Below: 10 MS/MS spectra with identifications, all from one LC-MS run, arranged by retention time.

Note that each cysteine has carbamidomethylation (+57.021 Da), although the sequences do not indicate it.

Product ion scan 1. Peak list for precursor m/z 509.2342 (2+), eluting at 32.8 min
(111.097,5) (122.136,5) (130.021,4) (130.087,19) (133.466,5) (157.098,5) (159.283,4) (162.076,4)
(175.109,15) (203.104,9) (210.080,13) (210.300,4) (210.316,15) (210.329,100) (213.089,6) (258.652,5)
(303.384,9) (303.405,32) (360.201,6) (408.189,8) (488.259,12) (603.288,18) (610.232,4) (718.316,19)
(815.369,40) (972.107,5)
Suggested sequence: TTPDDQANR
Confidence in the match: firm, 99%
Other candidates: none
Fragment annotation: a2 (175.11), b2 (203.10), y3 (360.20), y7++ (408.19), y4 (488.26), y5 (603.29), y6 (718.32), y7 (815.37)

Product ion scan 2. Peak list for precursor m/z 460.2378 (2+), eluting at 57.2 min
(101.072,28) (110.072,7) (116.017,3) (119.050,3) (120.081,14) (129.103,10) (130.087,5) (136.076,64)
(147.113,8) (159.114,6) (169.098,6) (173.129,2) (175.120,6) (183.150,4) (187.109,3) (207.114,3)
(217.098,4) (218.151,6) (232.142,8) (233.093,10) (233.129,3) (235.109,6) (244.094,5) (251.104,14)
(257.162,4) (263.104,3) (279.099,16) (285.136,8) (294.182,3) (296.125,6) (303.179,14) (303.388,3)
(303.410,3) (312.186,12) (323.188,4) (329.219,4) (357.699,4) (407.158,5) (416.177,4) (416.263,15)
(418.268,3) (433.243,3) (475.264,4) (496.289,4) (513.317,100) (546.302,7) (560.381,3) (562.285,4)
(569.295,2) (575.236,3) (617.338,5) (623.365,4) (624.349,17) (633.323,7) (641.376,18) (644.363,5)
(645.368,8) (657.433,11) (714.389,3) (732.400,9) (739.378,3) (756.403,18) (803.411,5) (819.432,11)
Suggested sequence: YDQPLAGR
Confidence in the match: firm, 99%
Other candidates: none
Fragment annotation: immonium Q (101.07), immonium Y (136.08), y1 (175.12), y2 (232.14), internal DQ (244.09), a2 (251.10), y5++ (257.16), b2 (279.10), y3 (303.18), b3 (407.16), y4 (416.26), y5-NH3 (496.29), y5 (513.32), y6-NH3 (624.35), y6 (641.38), y7-NH3 (739.38), y7 (756.40)

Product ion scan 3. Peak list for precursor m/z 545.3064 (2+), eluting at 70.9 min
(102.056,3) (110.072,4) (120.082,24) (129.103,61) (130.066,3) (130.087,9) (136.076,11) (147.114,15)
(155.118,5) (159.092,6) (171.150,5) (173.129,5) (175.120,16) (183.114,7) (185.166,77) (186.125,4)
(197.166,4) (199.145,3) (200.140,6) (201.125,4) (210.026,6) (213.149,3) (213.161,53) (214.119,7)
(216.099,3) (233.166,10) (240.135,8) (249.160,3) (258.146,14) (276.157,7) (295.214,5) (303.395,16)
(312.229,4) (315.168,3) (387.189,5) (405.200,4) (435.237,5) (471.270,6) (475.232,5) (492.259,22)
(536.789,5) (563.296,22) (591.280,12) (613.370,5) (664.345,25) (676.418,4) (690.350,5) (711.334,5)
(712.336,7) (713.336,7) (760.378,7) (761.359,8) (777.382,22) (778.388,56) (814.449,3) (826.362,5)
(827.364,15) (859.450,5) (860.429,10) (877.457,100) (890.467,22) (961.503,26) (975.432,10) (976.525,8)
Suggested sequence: KAISVWEEK
Confidence in the match: good, 90%
Other candidates: none
Fragment annotation: immonium E (102.06), y1-H2O (129.10), y1-NH3 (130.09), y1 (147.11), immonium W (159.09), b2-NH3 (183.11), b2 (200.14), y2-H2O (258.15), y2 (276.16), b3-H2O (295.21), y3-H2O (387.19), y3 (405.20), p-NH3++ (536.79), y4 (591.28), y5 (690.35), y6 (777.38), b7 (814.45), y7 (890.47), y8 (961.50)
Likely co-fragmented peptide: IVVNTAGPYR (2+), giving y1 (175.12), b2 (213.16), b3 (312.23), y3 (435.24), y4 (492.26), y5 (563.30), y6 (664.35), y7 (778.39), y8 (877.46), y9 (976.53)

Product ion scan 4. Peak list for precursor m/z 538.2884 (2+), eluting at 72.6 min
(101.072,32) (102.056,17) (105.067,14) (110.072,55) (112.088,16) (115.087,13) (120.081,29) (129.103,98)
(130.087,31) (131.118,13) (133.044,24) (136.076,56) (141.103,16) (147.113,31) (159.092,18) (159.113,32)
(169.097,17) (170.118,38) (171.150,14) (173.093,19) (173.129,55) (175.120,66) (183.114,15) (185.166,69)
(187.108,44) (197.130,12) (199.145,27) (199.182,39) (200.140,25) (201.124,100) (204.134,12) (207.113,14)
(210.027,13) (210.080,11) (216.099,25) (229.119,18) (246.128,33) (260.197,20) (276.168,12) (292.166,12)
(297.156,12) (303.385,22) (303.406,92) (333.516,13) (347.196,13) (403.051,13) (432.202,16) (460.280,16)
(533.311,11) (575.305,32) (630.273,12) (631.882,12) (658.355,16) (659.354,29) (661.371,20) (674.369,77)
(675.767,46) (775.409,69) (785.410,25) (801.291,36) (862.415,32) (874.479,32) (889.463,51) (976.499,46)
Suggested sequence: VSSQVDAEIK
Confidence in the match: firm, 99%
Other candidates: none
Fragment annotation: immonium Q (101.07), immonium E (102.06), y1-H2O (129.10), y1-NH3 (130.09), y1 (147.11), a2 (159.11), b2-H2O (169.10), b2 (187.11), y2 (260.20), y4 (460.28), y5 (575.31), y6 (674.37), y7-NH3 (785.41), y8 (889.46), y9 (976.50)

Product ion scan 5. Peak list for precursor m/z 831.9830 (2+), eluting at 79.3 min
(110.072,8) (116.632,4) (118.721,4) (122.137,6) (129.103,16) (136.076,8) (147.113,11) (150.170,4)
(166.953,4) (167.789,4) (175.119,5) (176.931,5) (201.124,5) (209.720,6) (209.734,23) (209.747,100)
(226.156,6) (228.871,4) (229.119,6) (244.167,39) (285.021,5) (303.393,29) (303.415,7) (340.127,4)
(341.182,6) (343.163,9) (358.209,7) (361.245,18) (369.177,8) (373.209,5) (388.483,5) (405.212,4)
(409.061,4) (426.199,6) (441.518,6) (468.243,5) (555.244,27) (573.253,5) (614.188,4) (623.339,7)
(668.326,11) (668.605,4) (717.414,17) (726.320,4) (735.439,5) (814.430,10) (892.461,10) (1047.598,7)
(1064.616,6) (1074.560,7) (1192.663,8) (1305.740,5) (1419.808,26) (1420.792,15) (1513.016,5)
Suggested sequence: VEGTVIPRPAATINPK
Confidence in the match: good, 90%
Other candidates: none
Fragment annotation: y1-H2O (129.10), y1 (147.11), a2 (201.12), y2-H2O (226.16), b2 (229.12), y2 (244.17), y3-NH3 (341.18), y3 (358.21), b4-H2O (369.18), b5-H2O (468.24), y10-NH3 (1047.60), y10 (1064.62), b12 (1192.66), b13 (1305.74), b14 (1419.81)

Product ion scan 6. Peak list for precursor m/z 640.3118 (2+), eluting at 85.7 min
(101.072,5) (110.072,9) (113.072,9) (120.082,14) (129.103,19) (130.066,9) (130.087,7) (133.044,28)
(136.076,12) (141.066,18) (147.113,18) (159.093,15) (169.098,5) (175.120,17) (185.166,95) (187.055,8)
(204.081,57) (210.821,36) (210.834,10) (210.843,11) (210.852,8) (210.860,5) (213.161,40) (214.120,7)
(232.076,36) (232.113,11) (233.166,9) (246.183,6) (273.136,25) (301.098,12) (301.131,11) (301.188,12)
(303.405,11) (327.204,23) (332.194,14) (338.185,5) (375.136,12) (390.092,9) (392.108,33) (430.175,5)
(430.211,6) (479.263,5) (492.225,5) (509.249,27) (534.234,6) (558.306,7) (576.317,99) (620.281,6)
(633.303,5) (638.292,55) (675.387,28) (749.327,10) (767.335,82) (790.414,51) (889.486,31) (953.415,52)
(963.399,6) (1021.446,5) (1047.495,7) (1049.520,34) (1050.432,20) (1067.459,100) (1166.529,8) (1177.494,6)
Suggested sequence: LVNWEEGNYR
Confidence in the match: firm, 99%
Other candidates: none
Fragment annotation: immonium Y (136.08), immonium W (159.09), y1 (175.12), a2 (185.17), b2 (213.16), internal VN (214.12), internal NW-CO (273.14), internal NW (301.13), b3 (327.20), y2 (338.19), internal NWE (430.18), y4-NH3 (492.23), y4 (509.25), y8++ (534.23), y5-H2O (620.28), y5 (638.29), y6-H2O (749.33), y6 (767.34), y7 (953.42), y8-NH3 (1050.43), y8 (1067.46), y9 (1166.53)

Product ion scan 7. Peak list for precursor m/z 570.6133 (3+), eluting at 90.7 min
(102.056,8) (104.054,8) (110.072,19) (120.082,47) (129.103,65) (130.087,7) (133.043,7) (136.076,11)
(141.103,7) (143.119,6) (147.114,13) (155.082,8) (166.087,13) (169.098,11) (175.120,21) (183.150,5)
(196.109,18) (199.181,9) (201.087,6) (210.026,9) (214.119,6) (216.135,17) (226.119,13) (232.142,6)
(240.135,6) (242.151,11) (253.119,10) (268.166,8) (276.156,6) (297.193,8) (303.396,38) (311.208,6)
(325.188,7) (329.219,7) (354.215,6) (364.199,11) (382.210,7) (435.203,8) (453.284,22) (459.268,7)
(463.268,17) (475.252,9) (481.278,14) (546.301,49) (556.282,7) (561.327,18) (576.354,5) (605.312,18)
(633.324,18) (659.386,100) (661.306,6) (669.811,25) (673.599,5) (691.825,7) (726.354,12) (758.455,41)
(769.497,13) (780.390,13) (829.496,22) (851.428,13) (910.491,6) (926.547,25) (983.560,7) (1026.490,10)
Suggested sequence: QLAMSQAEAFSAAQEK
Confidence in the match: good, 90%
Other candidates: none
Fragment annotation: immonium E (102.06), immonium M (104.05), immonium F (120.08), y1-H2O (129.10), y1-NH3 (130.09), y1 (147.11), b2 (242.15), y2 (276.16), y4 (475.25), y6 (633.32), y7 (780.39), y8 (851.43)

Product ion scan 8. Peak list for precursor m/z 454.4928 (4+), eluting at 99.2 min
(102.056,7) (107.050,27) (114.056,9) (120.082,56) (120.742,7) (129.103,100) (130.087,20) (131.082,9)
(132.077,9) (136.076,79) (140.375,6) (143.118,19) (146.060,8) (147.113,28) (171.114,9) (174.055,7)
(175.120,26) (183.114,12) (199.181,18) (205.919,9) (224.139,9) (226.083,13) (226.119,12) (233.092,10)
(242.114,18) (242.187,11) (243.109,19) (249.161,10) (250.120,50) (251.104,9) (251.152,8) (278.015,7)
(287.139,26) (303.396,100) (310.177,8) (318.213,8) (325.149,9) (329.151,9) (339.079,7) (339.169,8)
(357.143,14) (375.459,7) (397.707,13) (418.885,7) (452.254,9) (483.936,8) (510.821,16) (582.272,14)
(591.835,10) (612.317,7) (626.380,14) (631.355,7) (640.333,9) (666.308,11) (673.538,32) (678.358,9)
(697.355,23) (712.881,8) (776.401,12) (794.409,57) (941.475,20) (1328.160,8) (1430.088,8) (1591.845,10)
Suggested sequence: NYLNQLKFPGSDKYK
Confidence in the match: firm, 99%
Other candidates: none
Fragment annotation: immonium F (120.08), y1-H2O (129.10), y1-NH3 (130.09), immonium Y (136.08), y1 (147.11), internal PGS (242.11), a2 (250.12), y2 (310.18), internal PGSD (357.14), y7++ (397.71), y10++ (591.84), y5 (640.33), y6 (697.36), y12++ (712.88), y7-H2O (776.40), y7 (794.41), y8 (941.48)

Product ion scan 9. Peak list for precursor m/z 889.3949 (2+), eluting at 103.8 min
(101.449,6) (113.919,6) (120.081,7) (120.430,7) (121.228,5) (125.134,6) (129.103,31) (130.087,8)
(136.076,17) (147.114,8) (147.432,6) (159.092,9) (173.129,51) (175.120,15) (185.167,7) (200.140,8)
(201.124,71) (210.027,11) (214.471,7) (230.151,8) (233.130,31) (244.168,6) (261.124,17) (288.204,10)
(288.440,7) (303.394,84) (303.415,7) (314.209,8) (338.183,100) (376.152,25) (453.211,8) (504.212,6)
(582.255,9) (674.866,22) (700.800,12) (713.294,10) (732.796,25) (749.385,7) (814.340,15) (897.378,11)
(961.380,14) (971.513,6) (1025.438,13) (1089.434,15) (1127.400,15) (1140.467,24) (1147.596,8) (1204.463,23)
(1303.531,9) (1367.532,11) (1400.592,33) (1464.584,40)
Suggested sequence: SLLPYDQM[Oxidation]TMEDYR
Confidence in the match: firm, 99%
Other candidates: none
Fragment annotation: immonium Y (136.08), a2 (173.13), y1 (175.12), b2 (201.12), internal PY-CO (233.13), internal PY (261.12), b3 (314.21), y2 (338.18), internal PYD (376.15), y3 (453.21), internal PYDQ (504.21), y4 (582.26), y11-CH4SO++ (700.80), y5 (713.29), y11++ (732.80), y6 (814.34), y7-CH4SO (897.38), y7 (961.38), y8-CH4SO (1025.44), y8 (1089.43), y9-CH4SO (1140.47), y9 (1204.46), y10-CH4SO (1303.53), y10 (1367.53), y11-CH4SO (1400.59), y11 (1464.58)

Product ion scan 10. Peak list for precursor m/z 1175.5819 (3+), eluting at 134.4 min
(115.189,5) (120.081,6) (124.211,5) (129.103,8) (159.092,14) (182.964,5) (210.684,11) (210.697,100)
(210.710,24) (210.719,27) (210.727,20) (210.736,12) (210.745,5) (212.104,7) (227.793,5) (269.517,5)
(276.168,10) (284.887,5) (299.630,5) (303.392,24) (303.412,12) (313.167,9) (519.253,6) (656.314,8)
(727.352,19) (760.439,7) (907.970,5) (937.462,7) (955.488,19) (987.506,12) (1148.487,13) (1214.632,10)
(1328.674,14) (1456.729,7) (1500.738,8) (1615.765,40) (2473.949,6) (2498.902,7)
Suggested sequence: RMLQQLEEETELDPGWIQNGGIFIAHNETR
Confidence in the match: good, 90%
Other candidates: none
Fragment annotation: immonium F (120.08), immonium W (159.09), y2 (276.17), y4 (519.25), y5 (656.31), y6 (727.35), y17++ (955.49), y8 (987.51), y11 (1214.63), y12 (1328.67), y13 (1456.73), b12 (1500.74), b13 (1615.77)

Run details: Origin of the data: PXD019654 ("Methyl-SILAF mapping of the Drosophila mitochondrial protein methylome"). Species sampled: Drosophila melanogaster. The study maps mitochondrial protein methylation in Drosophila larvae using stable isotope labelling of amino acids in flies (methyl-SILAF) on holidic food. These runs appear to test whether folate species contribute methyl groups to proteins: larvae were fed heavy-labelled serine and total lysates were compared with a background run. Proteins were cut into peptides with trypsin. Peptides were fragmented with HCD.